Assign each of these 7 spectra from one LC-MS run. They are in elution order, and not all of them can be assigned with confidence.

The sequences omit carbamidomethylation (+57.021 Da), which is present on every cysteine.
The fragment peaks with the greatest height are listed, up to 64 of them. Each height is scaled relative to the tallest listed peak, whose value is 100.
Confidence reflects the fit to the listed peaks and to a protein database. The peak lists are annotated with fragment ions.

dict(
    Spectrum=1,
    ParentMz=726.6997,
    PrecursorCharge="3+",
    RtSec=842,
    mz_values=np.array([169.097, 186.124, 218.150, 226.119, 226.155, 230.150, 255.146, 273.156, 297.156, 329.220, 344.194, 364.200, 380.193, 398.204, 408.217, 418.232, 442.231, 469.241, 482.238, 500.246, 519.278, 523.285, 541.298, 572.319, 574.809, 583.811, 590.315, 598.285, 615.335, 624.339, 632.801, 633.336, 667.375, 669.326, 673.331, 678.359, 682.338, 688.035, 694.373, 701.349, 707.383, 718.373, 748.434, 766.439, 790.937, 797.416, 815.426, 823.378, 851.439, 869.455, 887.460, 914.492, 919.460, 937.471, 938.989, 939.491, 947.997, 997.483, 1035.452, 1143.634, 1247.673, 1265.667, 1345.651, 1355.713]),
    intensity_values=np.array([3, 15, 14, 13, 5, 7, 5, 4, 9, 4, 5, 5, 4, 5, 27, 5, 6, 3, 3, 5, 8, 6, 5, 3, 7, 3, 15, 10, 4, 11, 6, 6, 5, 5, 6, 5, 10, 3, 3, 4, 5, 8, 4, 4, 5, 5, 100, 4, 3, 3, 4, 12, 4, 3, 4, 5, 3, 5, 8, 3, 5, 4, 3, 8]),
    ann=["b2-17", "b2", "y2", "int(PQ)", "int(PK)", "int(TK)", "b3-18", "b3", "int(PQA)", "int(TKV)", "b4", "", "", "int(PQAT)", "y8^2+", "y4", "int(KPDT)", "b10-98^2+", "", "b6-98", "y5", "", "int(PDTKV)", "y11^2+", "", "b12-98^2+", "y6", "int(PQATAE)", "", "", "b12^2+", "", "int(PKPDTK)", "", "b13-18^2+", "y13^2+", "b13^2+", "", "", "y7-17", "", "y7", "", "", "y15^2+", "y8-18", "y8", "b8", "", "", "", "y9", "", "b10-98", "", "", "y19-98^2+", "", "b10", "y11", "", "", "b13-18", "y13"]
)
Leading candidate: GKSASS[+79.9663]PKPDTKVPQATAEAK [75%]; GKSAS[+79.9663]SPKPDTKVPQATAEAK [20%]
The site of the modification is ambiguous.
Precursor neutral mass: 2177.077 Da

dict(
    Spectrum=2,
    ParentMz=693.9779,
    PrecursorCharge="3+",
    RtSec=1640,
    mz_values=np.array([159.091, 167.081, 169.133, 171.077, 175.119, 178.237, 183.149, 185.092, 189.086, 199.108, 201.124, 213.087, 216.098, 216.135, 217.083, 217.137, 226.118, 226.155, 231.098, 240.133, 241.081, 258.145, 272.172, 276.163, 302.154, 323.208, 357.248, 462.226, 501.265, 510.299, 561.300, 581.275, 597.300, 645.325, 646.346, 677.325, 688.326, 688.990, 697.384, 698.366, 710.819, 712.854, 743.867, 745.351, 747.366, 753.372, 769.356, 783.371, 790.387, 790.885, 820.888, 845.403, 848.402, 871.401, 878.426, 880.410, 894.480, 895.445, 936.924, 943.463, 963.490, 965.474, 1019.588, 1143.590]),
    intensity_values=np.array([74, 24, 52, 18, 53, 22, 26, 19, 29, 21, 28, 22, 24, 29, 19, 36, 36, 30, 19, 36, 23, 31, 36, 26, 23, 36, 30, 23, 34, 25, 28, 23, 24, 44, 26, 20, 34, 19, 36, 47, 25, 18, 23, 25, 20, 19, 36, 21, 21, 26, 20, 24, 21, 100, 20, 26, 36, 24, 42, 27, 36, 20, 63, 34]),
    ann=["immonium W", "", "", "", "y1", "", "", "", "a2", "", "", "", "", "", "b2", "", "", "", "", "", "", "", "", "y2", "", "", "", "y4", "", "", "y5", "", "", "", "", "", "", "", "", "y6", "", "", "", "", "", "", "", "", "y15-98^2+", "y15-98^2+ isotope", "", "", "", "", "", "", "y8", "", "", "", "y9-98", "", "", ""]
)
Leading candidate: SEWSDASQKS[+79.9663]PVHVGETR [90%]
PTMs: phosphorylation on S10; Backbone bonds with an ion: 7 of 17; Precursor neutral mass: 2078.912 Da; Order not fixed by the main ion series: S1-E2, W3-S10, P11-V12, G15-E16

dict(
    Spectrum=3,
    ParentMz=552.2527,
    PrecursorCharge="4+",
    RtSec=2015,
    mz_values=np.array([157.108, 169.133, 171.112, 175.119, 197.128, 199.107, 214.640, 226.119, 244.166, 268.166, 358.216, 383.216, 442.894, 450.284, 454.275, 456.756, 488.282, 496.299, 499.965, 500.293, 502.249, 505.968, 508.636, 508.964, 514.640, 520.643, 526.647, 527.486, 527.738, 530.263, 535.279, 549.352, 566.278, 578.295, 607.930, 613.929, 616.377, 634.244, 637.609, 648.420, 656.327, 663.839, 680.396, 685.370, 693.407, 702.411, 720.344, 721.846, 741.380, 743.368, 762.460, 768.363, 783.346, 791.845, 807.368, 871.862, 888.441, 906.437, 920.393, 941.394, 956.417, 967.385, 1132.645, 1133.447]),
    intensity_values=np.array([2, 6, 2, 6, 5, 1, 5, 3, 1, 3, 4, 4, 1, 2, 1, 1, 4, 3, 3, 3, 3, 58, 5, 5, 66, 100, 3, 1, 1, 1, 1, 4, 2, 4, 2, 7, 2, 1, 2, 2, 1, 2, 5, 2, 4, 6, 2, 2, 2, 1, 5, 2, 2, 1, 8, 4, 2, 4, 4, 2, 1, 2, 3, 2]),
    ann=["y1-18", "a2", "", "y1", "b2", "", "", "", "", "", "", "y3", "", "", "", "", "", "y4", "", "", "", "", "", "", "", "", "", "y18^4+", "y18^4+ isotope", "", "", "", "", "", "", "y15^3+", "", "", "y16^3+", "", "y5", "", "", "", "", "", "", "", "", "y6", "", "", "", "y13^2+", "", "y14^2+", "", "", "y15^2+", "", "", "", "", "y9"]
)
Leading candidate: VPVAPCAQHLDCDSCLAHR [90%]
PTMs: only the fixed ones; Backbone bonds with an ion: 12 of 18; Precursor neutral mass: 2204.982 Da; Order not fixed by the main ion series: A7-L10, D11-D13, A17-H18

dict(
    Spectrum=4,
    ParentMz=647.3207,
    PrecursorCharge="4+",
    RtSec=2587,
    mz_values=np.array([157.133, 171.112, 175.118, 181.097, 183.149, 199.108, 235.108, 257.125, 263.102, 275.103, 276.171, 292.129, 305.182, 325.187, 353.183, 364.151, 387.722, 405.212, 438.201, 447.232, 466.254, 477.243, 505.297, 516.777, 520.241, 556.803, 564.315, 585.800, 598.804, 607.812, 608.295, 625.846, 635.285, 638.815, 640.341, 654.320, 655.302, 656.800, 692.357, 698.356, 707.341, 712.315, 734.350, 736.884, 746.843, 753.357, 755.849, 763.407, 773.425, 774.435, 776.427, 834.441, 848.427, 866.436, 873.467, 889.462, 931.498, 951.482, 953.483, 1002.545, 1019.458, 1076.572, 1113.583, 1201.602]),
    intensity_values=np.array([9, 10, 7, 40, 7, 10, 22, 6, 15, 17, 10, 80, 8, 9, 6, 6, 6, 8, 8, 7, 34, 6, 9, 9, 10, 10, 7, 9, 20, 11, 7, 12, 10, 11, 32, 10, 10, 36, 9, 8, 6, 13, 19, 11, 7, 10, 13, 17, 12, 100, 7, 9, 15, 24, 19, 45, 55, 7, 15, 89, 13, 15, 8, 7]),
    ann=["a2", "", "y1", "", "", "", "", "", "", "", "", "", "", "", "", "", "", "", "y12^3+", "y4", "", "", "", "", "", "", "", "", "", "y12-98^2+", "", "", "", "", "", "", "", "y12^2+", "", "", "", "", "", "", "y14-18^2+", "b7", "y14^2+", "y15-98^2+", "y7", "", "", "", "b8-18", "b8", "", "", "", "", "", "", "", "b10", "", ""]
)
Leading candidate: ALEQSHSLPLPTPSSTS[+79.9663]PTKGNTR [45%]; ALEQSHSLPLPTPSS[+79.9663]TSPTKGNTR [20%]; ALEQSHSLPLPTPSST[+79.9663]SPTKGNTR [15%]; ALEQSHSLPLPTPS[+79.9663]STSPTKGNTR [10%]
The site of the modification is ambiguous.
Precursor neutral mass: 2585.254 Da
Likely also present: YQLDPTASISAK (2+), giving b2 292.129, y3 305.182, b3 405.212, y5 505.297, b4 520.241, y8 774.435, y9 889.462, y10 1002.545

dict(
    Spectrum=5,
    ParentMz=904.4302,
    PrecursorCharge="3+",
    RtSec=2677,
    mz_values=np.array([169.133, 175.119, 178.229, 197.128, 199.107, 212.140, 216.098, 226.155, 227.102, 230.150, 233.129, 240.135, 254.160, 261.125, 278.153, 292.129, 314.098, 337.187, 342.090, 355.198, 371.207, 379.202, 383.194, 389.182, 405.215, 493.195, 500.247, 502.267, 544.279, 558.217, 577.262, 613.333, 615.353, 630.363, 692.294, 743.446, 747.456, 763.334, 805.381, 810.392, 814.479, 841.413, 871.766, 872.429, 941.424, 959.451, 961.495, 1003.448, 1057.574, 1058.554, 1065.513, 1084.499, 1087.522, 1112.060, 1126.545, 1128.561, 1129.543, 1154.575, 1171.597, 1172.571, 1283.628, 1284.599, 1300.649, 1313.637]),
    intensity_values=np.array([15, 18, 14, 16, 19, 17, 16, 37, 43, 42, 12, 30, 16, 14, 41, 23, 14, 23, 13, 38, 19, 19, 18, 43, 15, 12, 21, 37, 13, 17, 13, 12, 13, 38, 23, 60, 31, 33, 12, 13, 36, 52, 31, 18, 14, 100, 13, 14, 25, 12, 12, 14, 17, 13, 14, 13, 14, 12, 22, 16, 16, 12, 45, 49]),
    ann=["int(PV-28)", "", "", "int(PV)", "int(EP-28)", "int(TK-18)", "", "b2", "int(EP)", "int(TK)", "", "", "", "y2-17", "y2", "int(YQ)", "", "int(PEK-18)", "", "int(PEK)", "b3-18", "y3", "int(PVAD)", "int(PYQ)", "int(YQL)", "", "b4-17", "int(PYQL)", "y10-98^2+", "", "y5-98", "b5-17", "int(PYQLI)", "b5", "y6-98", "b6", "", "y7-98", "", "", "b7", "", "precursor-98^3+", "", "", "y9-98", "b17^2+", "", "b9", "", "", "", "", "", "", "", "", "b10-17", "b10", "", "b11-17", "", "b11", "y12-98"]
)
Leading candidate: KPYQLIAQDNEPEKPVADS[+79.9663]ETKM [98%]
PTMs: phosphorylation on S19; Backbone bonds with an ion: 10 of 22; Precursor neutral mass: 2710.269 Da; Order not fixed by the main ion series: K1-P2, Y3-L5, Q8-D9, P12-A17, D18-E20, K22-M23

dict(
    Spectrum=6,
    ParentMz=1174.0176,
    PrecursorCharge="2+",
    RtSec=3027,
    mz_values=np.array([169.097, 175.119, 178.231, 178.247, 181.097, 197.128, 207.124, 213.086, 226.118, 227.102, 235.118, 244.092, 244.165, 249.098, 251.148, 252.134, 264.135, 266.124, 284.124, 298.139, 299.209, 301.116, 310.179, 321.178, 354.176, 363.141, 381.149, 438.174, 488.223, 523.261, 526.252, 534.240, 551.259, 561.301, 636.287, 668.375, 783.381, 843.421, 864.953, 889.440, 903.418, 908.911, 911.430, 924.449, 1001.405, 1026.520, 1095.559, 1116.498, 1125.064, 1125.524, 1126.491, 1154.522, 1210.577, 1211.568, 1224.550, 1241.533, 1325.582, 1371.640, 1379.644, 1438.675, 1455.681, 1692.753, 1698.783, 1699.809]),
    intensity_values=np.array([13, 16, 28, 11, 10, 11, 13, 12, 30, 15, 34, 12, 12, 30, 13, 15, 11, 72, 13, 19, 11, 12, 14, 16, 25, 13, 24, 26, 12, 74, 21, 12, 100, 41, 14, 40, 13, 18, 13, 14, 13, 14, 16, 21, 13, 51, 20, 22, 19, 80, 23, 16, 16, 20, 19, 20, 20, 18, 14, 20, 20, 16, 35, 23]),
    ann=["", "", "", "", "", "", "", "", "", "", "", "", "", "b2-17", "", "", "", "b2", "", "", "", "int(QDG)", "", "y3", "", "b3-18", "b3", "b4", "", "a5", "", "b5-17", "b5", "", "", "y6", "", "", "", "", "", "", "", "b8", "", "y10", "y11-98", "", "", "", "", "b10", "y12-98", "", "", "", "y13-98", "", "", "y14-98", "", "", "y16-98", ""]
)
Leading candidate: HQDGLPYIDDS[+79.9663]PSSSPHLSSK [85%]; HQDGLPYIDDSPSSS[+79.9663]PHLSSK [10%]
The site of the modification is ambiguous.
PTMs: phosphorylation on S11; Backbone bonds with an ion: 9 of 20; Precursor neutral mass: 2346.021 Da; Order not fixed by the main ion series: H1-Q2, P6-I8, P12-S15, P16-L18, S19-K21

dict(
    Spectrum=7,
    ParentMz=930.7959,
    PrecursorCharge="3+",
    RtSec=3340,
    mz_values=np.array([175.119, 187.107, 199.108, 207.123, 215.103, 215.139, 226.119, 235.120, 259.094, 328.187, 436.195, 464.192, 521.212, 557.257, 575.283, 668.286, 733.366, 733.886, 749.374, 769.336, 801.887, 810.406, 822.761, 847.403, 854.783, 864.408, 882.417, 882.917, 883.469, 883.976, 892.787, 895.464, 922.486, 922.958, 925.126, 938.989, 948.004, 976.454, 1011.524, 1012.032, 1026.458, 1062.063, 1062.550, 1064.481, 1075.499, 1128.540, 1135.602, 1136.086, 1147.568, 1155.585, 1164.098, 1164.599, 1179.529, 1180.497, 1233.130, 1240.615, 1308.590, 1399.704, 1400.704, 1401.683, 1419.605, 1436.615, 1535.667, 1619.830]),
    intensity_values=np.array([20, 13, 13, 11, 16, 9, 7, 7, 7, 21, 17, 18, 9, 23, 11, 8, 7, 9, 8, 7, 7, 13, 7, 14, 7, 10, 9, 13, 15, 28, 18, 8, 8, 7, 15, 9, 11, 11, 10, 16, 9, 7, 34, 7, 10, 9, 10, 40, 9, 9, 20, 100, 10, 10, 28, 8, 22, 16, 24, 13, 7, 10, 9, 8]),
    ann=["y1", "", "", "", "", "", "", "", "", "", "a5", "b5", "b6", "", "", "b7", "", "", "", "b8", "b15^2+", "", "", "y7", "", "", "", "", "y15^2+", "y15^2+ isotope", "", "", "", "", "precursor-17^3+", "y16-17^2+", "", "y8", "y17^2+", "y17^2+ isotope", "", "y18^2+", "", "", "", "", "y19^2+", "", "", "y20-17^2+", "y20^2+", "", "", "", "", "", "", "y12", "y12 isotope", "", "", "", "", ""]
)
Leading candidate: DGGPHGFTQQPLRPNLVETSCPNIR [90%]
PTMs: only the fixed ones; Backbone bonds with an ion: 10 of 24; Precursor neutral mass: 2789.366 Da; Order not fixed by the main ion series: D1-H5, P11-R13, P14-N15, L16-V17, T19-I24

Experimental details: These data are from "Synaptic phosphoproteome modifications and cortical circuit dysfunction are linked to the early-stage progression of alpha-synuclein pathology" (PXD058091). The sample is from Mus musculus. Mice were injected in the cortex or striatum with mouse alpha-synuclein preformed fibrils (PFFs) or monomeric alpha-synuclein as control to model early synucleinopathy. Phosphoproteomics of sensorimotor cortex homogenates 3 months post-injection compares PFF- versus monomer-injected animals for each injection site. Sample conditions: strain: C57; material: sensorimotor cortex homogenate; treatment: alpha-synuclein preformed fibrils; time: 3 months post-injection; extract: phosphopeptide enrichment (PolyMAC). Protein digestion was performed with trypsin. Instrument: Orbitrap Fusion Lumos (fragmentation by HCD).